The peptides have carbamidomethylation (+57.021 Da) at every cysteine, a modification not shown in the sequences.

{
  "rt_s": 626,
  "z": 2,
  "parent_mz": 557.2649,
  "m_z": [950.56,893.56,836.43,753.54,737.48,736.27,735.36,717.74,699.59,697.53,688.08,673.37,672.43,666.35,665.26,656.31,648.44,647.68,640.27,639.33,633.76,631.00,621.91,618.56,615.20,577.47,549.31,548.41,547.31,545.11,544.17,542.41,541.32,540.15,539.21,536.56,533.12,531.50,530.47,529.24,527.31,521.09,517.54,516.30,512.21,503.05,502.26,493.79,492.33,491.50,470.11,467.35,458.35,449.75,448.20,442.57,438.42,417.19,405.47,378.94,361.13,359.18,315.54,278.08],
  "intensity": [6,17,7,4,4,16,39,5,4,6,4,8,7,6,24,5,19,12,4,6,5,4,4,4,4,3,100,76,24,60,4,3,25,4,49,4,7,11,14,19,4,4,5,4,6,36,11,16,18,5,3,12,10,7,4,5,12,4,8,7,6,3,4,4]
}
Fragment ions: 492.33 (y_4), 549.31 (y_5 +G), 648.44 (y_6 +V), 735.36 (y_7 +S), 836.43 (y_8 +T), 893.56 (y_9 +G), 950.56 (y_10 +G), 438.42 (y_9-H2O++), 361.13 (b_4-H2O), 448.20 (b_5-H2O), 547.31 (b_6-H2O), 548.41 (p-H2O++), 736.27 (y_7 M+1)
Possible sequences:
#1 YGGTSVGSTER [0.99]
Molecular formula: C45H72N14O19
Calculated mass: 1112.5098 Da
Precursor error: +4.9 ppm
Explained intensity: 42%
Backbone bonds with an ion: 7 of 10
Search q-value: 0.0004
Observed mass: 1112.515 Da

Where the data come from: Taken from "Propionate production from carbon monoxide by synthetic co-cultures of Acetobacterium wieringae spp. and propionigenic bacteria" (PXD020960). Organisms in this study: Acetobacterium wieringae and Anaerotignum neopropionicum DSM 3847. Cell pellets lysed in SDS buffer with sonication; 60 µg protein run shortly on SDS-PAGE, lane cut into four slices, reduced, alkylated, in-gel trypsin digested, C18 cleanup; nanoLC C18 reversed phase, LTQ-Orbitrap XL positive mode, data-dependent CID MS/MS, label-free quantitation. Experimental condition: strain: Acetobacterium wieringae strain JM + Anaerotignum neopropionicum DSM 3847; material: cell pellet; treatment: carbon monoxide with 20 mM acetate; medium: basal medium with 1 mM formate, 0.1 g/L yeast extract, 20 mM acetate, CO/N2/CO2 (50:30:20) headspace; time: day 4; extract: SDS lysate, in-gel trypsin digest; fraction: gel slice 2. Enzyme: trypsin. Peptide fragmentation: CID. Expect fragment mass errors of up to 0.5 m/z.